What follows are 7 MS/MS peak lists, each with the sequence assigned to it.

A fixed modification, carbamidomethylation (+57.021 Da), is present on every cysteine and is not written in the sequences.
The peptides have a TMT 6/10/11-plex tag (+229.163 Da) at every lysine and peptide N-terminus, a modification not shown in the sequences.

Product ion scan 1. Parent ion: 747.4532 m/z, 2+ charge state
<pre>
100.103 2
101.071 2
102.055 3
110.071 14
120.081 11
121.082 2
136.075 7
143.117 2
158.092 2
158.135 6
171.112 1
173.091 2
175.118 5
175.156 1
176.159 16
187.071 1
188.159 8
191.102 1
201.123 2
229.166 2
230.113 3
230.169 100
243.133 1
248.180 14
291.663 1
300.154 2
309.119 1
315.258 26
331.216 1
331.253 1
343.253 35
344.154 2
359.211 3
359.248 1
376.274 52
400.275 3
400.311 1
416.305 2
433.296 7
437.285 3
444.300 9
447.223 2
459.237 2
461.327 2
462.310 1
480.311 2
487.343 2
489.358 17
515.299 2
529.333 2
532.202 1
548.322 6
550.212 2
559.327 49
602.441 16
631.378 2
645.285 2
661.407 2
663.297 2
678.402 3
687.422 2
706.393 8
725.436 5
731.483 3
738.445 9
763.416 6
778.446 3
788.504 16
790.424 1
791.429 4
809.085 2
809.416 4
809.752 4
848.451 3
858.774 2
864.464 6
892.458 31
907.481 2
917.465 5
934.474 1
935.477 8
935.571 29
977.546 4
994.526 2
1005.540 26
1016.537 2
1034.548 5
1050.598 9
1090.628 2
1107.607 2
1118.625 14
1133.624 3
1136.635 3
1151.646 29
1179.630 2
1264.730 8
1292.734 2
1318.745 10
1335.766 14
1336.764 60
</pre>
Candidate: ITDFGELIK, 99%
Matched intensity: 63%; Organism: Nematostella vectensis; Precursor neutral mass: 1492.892 Da
Explained peaks: 230.169 is tag ion, 376.274 is y1+, 559.327 is b3+, 343.253 is b1+, 892.458 is b6+, 1151.646 is y8+, 935.571 is y6+, 315.258 is a1+, 1005.540 is b7+, 489.358 is y2+, 788.504 is y5+, 602.441 is y3+, 1118.625 is b8+, 120.081 is imm. F, 1050.598 is y7+, 738.445 is p-H2O++, 444.300 is b2+, 706.393 is b4+, 864.464 is a6+, 763.416 is b5+, 977.546 is a7+, 731.483 is y4+, 102.055 is imm. E, 678.402 is a4+, 1090.628 is a8+, 447.223 is internal FGEL, 416.305 is a2+, 300.154 is internal GEL, 187.071 is internal GE, 243.133 is internal EL, 359.248 is y1-NH3+

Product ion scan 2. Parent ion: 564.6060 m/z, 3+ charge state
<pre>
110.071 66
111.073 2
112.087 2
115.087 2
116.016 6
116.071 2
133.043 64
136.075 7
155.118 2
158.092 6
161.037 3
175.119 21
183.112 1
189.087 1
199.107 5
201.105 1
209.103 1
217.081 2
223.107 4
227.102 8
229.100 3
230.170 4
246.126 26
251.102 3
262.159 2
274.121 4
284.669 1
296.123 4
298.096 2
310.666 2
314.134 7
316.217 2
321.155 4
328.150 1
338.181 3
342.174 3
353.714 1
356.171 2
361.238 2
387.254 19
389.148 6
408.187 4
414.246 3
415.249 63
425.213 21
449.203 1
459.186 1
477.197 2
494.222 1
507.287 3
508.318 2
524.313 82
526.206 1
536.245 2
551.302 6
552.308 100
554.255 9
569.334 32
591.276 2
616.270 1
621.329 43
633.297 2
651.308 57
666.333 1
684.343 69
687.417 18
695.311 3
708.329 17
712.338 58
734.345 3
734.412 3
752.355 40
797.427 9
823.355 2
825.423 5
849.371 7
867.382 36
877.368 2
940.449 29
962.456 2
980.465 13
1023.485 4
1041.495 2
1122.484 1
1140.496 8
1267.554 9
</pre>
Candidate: NAHCIDTPESYR, 99%
Matched intensity: 83%; Organism: Nematostella vectensis; Precursor neutral mass: 1690.796 Da
Explained peaks: 552.308 is b3+, 524.313 is a3+, 684.343 is a4+, 110.071 is imm. H, 133.043 is imm. C(cam), 415.249 is b2+, 712.338 is b4+, 651.308 is y5+, 752.355 is y6+, 867.382 is y7+, 940.449 is b6+, 246.126 is internal CI-CO, 175.119 is y1+, 425.213 is y3+, 387.254 is a2+, 980.465 is y8+, 554.255 is y4+, 797.427 is a5+, 1140.496 is y9+, 227.102 is internal PE, 849.371 is y7-H2O+, 314.134 is internal DTP, 136.075 is imm. Y, 158.092 is y1-NH3+, 389.148 is internal CID, 199.107 is internal TP, 825.423 is b5+, 408.187 is y3-NH3+, 274.121 is internal CI, 223.107 is internal SY-CO, 296.123 is internal DTP-H2O, 1023.485 is b7-H2O+, 230.170 is tag ion, 321.155 is y2-NH3+, 695.311 is b4-NH3+, 338.181 is y2+, 251.102 is internal SY, 734.345 is y6-H2O+, 962.456 is y8-H2O+, 1041.495 is b7+, 633.297 is y5-H2O+, 112.087 is imm. R-NH3, 217.081 is internal DT, 298.096 is internal HC, 111.073 is imm. H isotope, 536.245 is y4-H2O+, 477.197 is internal PESY, 316.217 is a1+, 1122.484 is y9-H2O+, 526.206 is internal HCID, 328.150 is internal TPE, 209.103 is internal AH, 189.087 is internal DT-CO

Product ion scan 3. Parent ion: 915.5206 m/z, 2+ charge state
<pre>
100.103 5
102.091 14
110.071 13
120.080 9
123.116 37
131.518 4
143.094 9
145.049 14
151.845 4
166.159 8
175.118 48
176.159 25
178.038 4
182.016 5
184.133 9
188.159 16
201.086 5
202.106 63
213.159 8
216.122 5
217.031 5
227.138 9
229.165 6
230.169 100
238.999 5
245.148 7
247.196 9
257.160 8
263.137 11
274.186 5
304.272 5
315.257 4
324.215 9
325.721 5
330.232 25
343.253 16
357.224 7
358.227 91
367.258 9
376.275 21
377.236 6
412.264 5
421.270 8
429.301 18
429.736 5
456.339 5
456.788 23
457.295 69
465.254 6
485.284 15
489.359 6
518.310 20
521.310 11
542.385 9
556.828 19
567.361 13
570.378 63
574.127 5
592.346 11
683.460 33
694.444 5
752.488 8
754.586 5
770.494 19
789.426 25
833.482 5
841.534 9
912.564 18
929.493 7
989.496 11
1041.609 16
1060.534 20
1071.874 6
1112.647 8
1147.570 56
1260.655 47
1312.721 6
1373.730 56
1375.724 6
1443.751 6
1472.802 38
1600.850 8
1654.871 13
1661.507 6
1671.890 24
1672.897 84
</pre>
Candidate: QVLLSAAEAAEMIVR, 99%
Matched intensity: 55%; Precursor neutral mass: 1829.027 Da
Explained peaks: 230.169 is tag ion, 358.227 is b1+, 457.295 is b2+, 570.378 is b3+, 1147.570 is y11+, 1373.730 is y13+, 175.118 is y1+, 1260.655 is y12+, 1472.802 is y14+, 683.460 is b4+, 330.232 is a1+, 789.426 is y7+, 518.310 is y4+, 1060.534 is y10+, 770.494 is b5+, 429.301 is a2+, 912.564 is b7+, 1041.609 is b8+, 989.496 is y9+, 542.385 is a3+, 841.534 is b6+, 752.488 is b5-H2O+, 1112.647 is b9+, 213.159 is internal VL, 257.160 is y2-NH3+, 1312.721 is b11+, 1443.751 is b12+, 274.186 is y2+, 201.086 is internal AE

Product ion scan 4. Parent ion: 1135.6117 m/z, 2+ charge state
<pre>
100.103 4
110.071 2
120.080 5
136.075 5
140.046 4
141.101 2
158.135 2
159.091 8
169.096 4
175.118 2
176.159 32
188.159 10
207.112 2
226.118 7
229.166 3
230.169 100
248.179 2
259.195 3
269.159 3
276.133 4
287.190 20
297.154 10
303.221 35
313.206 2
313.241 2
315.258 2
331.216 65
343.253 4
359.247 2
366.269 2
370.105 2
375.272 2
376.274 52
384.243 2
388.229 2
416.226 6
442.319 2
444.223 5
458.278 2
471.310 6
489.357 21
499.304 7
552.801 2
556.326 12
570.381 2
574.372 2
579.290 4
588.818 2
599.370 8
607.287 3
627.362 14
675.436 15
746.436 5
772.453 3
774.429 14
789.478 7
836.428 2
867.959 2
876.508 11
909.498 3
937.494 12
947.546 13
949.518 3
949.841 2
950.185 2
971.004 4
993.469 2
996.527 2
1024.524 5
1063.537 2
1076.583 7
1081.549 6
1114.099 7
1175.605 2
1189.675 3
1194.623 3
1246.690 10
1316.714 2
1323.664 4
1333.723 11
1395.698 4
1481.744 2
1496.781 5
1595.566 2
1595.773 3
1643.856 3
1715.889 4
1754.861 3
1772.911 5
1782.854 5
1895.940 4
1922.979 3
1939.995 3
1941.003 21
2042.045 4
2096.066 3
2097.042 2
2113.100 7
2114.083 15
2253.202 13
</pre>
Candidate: TPAGAFYSGLEASNWLK, 99%
Matched intensity: 68%; Organism: Nematostella vectensis; Precursor neutral mass: 2269.209 Da
Explained peaks: 230.169 is tag ion, 331.216 is b1+, 376.274 is y1+, 303.221 is a1+, 489.357 is y2+, 675.436 is y3+, 627.362 is b5+, 774.429 is b6+, 947.546 is y6+, 556.326 is b4+, 937.494 is b7+, 876.508 is y5+, 1333.723 is y10+, 297.154 is internal PAGA, 1246.690 is y9+, 599.370 is a5+, 159.091 is imm. W, 499.304 is b3+, 226.118 is internal PAG, 789.478 is y4+, 1076.583 is y7+, 471.310 is a3+, 1081.549 is b9+, 120.080 is imm. F, 444.223 is internal PAGAF, 1024.524 is b8+, 1496.781 is y11+, 746.436 is a6+, 136.075 is imm. Y, 169.096 is internal PA, 1323.664 is b11+, 276.133 is internal GAF, 1194.623 is b10+, 909.498 is a7+, 1643.856 is y12+, 1595.773 is b14+, 607.287 is internal PAGAFY, 1189.675 is y8+, 1939.995 is y16+, 1922.979 is y16-NH3+, 772.453 is y4-NH3+, 141.101 is internal PA-CO, 1063.537 is b9-H2O+, 359.247 is y1-NH3+, 1481.744 is b13+, 996.527 is a8+

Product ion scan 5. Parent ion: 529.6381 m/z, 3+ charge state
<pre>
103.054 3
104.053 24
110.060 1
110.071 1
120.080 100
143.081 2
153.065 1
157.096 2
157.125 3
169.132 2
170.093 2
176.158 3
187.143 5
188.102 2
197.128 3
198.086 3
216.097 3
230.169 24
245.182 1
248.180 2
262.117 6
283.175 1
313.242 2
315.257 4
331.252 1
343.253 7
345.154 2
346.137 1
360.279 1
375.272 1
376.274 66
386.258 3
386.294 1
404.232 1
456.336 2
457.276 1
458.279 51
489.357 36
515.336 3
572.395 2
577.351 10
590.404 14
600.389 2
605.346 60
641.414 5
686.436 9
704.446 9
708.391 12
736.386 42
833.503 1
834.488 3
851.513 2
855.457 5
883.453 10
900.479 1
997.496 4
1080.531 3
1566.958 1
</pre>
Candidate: IDFMFNTLK, 99%
Matched intensity: 90%; Precursor neutral mass: 1585.892 Da
Explained peaks: 120.080 is imm. F, 376.274 is y1+, 605.346 is b3+, 458.279 is b2+, 736.386 is b4+, 489.357 is y2+, 230.169 is tag ion, 104.053 is imm. M, 590.404 is y3+, 708.391 is a4+, 577.351 is a3+, 883.453 is b5+, 704.446 is y4+, 686.436 is y4-H2O+, 343.253 is b1+, 262.117 is internal FN, 855.457 is a5+, 997.496 is b6+, 315.257 is a1+, 216.097 is internal NT, 198.086 is internal NT-H2O, 834.488 is y5-NH3+, 1080.531 is b7-H2O+, 188.102 is internal NT-CO, 572.395 is y3-H2O+, 851.513 is y5+, 245.182 is y2++, 833.503 is y5-H2O+

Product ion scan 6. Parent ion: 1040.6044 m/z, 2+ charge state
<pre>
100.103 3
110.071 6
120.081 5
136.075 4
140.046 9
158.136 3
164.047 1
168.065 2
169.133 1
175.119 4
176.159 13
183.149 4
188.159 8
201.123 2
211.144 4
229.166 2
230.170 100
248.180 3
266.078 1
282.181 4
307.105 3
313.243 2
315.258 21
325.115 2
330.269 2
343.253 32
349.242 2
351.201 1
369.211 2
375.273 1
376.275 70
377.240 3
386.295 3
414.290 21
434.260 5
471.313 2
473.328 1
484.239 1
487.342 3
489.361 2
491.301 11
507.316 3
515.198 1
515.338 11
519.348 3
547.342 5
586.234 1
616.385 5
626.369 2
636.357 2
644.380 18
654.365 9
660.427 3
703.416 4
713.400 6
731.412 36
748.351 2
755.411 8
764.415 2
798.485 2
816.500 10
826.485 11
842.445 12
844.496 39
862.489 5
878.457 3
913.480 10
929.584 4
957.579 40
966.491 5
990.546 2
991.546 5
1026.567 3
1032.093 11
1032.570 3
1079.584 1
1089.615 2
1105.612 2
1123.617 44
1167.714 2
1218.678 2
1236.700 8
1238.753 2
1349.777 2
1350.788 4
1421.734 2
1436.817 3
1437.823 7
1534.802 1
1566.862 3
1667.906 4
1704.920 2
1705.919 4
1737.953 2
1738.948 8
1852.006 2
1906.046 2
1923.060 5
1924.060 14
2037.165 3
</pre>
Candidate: IATESLLPLASTYDK, 99%
Matched intensity: 75%; Organism: Nematostella vectensis; Precursor neutral mass: 2079.194 Da
Explained peaks: 230.170 is tag ion, 376.275 is y1+, 1123.617 is y8+, 957.579 is b7+, 844.496 is b6+, 731.412 is b5+, 343.253 is b1+, 315.258 is a1+, 414.290 is b2+, 644.380 is b4+, 842.445 is y5+, 515.338 is b3+, 826.485 is b6-H2O+, 491.301 is y2+, 1032.093 is p-NH3++, 816.500 is a6+, 913.480 is y6+, 654.365 is y3+, 1236.700 is y9+, 755.411 is y4+, 713.400 is b5-H2O+, 616.385 is a4+, 929.584 is a7+, 183.149 is internal LP-CO, 211.144 is internal LP, 703.416 is a5+, 282.181 is internal PLA, 136.075 is imm. Y, 386.295 is a2+, 1026.567 is y7+, 1436.817 is y11+, 487.342 is a3+, 1105.612 is y8-H2O+, 1167.714 is b9+, 636.357 is y3-H2O+, 369.211 is internal PLAS, 626.369 is b4-H2O+, 1704.920 is b14+, 1349.777 is y10+, 1737.953 is y14+, 201.123 is internal SL, 1238.753 is b10+

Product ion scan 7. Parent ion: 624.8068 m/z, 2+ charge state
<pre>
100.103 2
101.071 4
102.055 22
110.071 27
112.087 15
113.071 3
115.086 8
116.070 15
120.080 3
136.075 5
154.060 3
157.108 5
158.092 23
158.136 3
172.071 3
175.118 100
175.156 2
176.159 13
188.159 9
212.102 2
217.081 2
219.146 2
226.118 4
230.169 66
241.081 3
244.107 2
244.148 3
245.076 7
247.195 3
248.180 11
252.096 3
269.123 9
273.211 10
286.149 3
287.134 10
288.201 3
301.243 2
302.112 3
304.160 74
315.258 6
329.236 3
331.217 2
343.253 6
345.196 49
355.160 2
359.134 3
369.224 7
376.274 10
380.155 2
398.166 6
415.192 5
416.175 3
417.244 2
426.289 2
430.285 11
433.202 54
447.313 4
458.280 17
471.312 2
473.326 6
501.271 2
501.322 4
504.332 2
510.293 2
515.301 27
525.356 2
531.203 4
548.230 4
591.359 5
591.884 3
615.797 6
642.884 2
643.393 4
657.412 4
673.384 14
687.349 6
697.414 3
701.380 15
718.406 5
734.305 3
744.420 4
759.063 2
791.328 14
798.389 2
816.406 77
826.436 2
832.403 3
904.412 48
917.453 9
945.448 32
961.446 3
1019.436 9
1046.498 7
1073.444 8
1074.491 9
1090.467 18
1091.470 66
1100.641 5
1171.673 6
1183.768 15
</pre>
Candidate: DLGWDEER, 99%
Matched intensity: 65%; Organism: Nematostella vectensis; Precursor neutral mass: 1247.599 Da
Explained peaks: 175.118 is y1+, 816.406 is b5+, 304.160 is y2+, 230.169 is tag ion, 433.202 is y3+, 345.196 is b1+, 904.412 is y7+, 945.448 is b6+, 515.301 is b3+, 158.092 is y1-NH3+, 102.055 is imm. E, 458.280 is b2+, 701.380 is b4+, 112.087 is imm. R-NH3, 673.384 is a4+, 791.328 is y6+, 430.285 is a2+, 287.134 is y2-NH3+, 1074.491 is b7+, 917.453 is a6+, 245.076 is internal DE, 1046.498 is a7+, 615.797 is p-H2O++, 415.192 is y3-H2O+, 157.108 is y1-H2O+, 548.230 is y4+, 531.203 is y4-NH3+, 302.112 is internal WD, 734.305 is y5+, 359.134 is internal GWD, 286.149 is y2-H2O+, 416.175 is y3-NH3+, 244.107 is internal GW, 798.389 is b5-H2O+, 217.081 is internal DE-CO

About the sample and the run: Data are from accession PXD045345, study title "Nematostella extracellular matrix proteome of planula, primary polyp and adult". The analysed material came from Nematostella vectensis. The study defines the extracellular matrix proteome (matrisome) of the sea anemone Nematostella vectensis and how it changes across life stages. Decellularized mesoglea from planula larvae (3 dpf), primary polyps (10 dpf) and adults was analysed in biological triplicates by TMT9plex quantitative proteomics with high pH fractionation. The digestion used trypsin. Instrument = Q Exactive.